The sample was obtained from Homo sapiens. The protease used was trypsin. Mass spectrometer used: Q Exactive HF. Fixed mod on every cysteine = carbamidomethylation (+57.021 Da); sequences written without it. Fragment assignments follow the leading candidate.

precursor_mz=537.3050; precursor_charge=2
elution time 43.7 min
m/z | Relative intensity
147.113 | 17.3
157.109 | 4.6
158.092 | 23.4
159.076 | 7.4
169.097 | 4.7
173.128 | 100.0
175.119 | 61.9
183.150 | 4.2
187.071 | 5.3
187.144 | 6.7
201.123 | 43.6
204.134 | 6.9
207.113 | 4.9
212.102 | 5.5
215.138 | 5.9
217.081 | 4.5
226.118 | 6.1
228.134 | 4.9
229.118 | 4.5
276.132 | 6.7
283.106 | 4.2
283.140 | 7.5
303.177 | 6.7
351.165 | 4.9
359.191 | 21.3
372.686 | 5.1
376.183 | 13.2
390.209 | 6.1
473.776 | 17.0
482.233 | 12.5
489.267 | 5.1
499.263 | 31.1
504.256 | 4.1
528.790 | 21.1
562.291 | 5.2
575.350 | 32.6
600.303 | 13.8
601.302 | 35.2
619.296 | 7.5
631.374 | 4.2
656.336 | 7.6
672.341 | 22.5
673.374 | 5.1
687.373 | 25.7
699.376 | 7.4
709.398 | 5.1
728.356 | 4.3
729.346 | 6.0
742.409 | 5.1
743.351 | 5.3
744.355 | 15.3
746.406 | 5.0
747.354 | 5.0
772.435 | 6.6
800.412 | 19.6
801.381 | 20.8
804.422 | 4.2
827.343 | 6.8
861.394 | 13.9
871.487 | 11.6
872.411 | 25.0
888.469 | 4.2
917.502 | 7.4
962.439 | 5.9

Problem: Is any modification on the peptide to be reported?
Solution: No reportable modification.

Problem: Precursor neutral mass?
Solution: M = (m/z − 1.00728) × 2 = 1072.595 Da.

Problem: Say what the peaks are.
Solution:
175.119 → y_1
575.350 → y_5
499.263 → b_4
158.092 → y_1-NH3
528.790 → precursor-NH3 2+
800.412 → b_7
600.303 → b_5
482.233 → b_4-NH3
699.376 → b_6
917.502 → y_8
157.109 → y_1-H2O
804.422 → y_7

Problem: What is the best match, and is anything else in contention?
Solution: RLNDTVTVR
Est. probability: 99%

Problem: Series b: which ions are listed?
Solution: b4, b5, b6 and b7.

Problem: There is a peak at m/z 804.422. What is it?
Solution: m/z 804.422 represents y_7, namely the last 7 residues (NDTVTVR), charge 1+.

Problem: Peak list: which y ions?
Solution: y1, y5, y7 and y8.

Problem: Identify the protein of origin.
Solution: E3 ubiquitin-protein ligase RNF213 (RNF213, Q63HN8), residues 1190 to 1198.